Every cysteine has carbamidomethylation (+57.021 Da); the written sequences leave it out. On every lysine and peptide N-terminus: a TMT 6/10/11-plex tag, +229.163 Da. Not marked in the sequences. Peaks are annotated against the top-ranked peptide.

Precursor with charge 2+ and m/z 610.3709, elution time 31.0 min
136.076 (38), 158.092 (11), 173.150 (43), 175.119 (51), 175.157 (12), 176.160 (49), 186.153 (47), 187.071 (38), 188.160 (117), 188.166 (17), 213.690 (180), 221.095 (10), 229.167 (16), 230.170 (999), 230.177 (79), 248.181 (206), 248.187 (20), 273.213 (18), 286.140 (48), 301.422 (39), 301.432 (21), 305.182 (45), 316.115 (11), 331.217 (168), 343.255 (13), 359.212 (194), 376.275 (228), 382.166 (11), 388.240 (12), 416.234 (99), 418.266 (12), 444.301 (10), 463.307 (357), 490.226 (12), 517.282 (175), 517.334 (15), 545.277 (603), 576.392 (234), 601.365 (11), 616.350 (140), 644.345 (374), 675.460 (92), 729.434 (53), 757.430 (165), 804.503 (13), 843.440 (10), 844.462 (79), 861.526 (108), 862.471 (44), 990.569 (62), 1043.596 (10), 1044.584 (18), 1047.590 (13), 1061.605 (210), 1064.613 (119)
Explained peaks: 376.275: y_1 | 463.307: y_2 | 576.392: y_3 | 675.460: y_4 | 804.503: y_5 | 861.526: y_6 | 359.212: b_1 | 416.234: b_2 | 545.277: b_3 | 644.345: b_4 | 757.430: b_5 | 844.462: b_6 | 331.217: a_1 | 388.240: a_2 | 517.282: a_3 | 616.350: a_4 | 729.434: a_5 | 601.365: parent-H2O^2 | 187.071: GE internal | 286.140: GEV internal | 230.170: cleaved tag
Proposed peptides: {"EGEVISK": "very strong"}
Monoisotopic mass: 1218.7225 Da | Precursor mass error: +3.8 ppm | From protein: Voltage-dependent L-type calcium channel subunit beta-2 (Cacnb2, Q8CC27) | Location: 633-639 | Protein's organism: Mus musculus

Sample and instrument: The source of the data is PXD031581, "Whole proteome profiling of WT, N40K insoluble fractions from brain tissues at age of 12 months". Origin (species): Mus musculus. Conditions of this sample: run type: fraction series; material: hippocampus; time: 12 months of age; extract: RIPA-insoluble fraction (8 M urea, 2% SDS); tmt mix: wild type and N40K transgenic; fraction: 30. Peptides were generated by digestion with trypsin. Setup: Q Exactive HF, HCD.